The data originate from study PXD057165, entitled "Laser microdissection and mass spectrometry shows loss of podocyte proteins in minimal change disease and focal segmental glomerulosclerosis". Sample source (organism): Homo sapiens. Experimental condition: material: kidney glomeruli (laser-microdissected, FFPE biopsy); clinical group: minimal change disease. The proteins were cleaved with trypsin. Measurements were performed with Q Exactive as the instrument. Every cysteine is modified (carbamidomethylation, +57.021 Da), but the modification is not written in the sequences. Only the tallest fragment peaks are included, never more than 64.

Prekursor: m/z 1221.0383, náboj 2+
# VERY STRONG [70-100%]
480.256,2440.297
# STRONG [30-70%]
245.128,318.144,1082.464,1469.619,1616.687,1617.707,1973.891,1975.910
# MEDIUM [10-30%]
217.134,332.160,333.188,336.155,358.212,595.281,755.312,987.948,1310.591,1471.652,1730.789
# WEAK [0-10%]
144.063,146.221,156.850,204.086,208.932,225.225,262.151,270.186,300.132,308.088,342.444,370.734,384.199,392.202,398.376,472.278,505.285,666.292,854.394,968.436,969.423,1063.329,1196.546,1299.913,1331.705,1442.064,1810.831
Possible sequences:
- FTTMPFLFCNVNDVCN[+0.9840]FASR (0.90)
Elemental formula: C108H157N27O32S3 | Error: -1.2 ppm | Explained intensity: 29% | Backbone bonds with an ion: 7 of 19 | Protein match: Collagen alpha-3(IV) chain (COL4A3, Q01955) | Location: 1497-1516 | Order not fixed by the main ion series: F1-N12, S19-R20
Marked peaks: 245.128: y2-NH3, 262.151: y2, 332.160: b3-H2O, 333.188: y3, 358.212: PFL internal, 480.256: y4, 505.285: PFLF internal, 595.281: y5, 755.312: y6, 854.394: y7, 969.423: y8